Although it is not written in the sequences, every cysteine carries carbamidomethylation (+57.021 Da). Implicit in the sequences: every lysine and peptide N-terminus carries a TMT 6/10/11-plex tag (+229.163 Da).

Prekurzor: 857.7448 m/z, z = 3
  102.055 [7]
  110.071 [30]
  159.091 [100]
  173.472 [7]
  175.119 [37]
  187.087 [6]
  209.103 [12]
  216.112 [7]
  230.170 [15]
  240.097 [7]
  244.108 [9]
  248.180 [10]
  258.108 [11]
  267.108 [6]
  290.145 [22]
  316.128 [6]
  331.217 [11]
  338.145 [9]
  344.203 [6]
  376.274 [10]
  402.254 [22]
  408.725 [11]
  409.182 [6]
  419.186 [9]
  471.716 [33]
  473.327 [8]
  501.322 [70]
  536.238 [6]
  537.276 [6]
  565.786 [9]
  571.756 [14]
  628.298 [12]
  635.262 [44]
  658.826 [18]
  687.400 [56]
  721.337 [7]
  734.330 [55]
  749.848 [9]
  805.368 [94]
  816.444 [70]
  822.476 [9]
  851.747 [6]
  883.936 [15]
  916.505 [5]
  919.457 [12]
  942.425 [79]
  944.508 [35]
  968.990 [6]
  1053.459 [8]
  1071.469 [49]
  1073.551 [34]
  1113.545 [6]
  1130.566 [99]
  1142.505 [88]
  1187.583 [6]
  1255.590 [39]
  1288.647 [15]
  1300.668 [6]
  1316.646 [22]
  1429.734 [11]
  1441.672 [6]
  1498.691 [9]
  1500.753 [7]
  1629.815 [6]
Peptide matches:
#1 TAVWEQEGWLAEHAVSEEDR, probability 0.99
Elemental formula: C110[13C]4H168N29[15N]O38
Mass error: -4.5 ppm
Species: Chaetomium thermophilum
Neutral mass: 2570.213 Da
Peak labels:
175.119 → y1+
290.145 → y2+
419.186 → y3+
635.262 → y5+
734.330 → y6+
805.368 → y7+
942.425 → y8+
471.716 → y8++
1071.469 → y9+
536.238 → y9++
1142.505 → y10+
571.756 → y10++
1255.590 → y11+
628.298 → y11++
1441.672 → y12+
721.337 → y12++
1498.691 → y13+
749.848 → y13++
331.217 → b1+
402.254 → b2+
501.322 → b3+
687.400 → b4+
816.444 → b5+
944.508 → b6+
1073.551 → b7+
1130.566 → b8+
1316.646 → b9+
1429.734 → b10+
1500.753 → b11+
1629.815 → b12+
883.936 → b13++
919.457 → b14++
968.990 → b15++
1053.459 → y9-H2O+
1113.545 → b8-NH3+
473.327 → a3+
916.505 → a6+
1288.647 → a9+
851.747 → precursor-H2O+++
209.103 → HA internal
216.112 → GW-CO internal
240.097 → EQ-H2O internal
244.108 → GW internal
258.108 → EQ internal
267.108 → EH internal
316.128 → WE internal
338.145 → AEH internal
409.182 → AEHA internal
102.055 → immonium E
110.071 → immonium H
159.091 → immonium W
230.170 → whole tag

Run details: The origin of the sample is Thermochaetoides thermophila. The study asks how the thermophilic fungus Chaetomium thermophilum adapts to high temperature. Mycelia grown for 3 days at the minimum, optimum and maximum growth temperatures (30, 50 and 55 °C) were compared by TMT-labelled quantitative proteomics and HILIC-enriched N-glycoproteomics. Sample conditions: strain: CGMCC 3.17990; material: mycelium; medium: CCM medium; time: 3 days growth; temperature: 30, 50 and 55 °C mixed in one TMT set; fraction: 2. The sample was digested using trypsin. Mass spectrometer: Q Exactive Plus. Fragmentation method: HCD.